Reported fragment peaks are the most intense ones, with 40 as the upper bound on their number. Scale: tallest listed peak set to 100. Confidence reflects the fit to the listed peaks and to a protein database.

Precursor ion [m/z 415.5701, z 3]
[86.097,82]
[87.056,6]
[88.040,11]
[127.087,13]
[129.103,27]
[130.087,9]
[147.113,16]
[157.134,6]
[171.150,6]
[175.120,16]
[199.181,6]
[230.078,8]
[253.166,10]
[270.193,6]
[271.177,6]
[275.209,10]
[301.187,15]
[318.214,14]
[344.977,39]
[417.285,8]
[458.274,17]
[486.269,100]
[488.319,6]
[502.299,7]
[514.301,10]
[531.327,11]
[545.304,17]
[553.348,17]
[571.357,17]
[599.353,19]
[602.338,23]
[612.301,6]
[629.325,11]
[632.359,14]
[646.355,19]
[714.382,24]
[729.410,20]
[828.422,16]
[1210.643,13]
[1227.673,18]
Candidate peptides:
1. LRSEIDNVK(+43.01)K (fairly confident)
Modified residues: carbamylation on K9; Elemental formula: C52H93N17O18; Precursor error: +0.0 ppm; Bonds covered: 7 of 9; Protein: Keratin, type II cytoskeletal 1 (KRT1, P04264); Location: 408-417; Species: Homo sapiens; Precursor neutral mass: 1243.688 Da; Residues the ladder does not order: L1-R2, S3-E4
Peak labels:
ion	m/z
immonium L/I	86.097
immonium N	87.056
immonium D	88.040
b2-NH3++	127.087
y1-H2O	129.103
y1-NH3	130.087
y1	147.113
DN internal	230.078
b2-NH3	253.166
b2	270.193
VK(+43.01) internal	271.177
y2-NH3	301.187
y2	318.214
y3	417.285
a4	458.274
b4	486.269
y4-NH3	514.301
y4	531.327
a5	571.357
b5	599.353
y5-NH3	629.325
y5	646.355
b6	714.382
b7	828.422

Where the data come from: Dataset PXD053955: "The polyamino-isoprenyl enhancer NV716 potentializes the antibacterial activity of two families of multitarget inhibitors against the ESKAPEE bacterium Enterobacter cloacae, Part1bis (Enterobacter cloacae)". Species of origin: Enterobacter cloacae. The sample: strain: ATCC 23355; material: cell lysate; extract: streptavidin enrichment of click-labelled proteins. Protein digestion was performed with trypsin. The instrument in this experiment was Q Exactive Plus. Processing: isotope clusters collapsed and converted to charge 1; other peaks left as measured.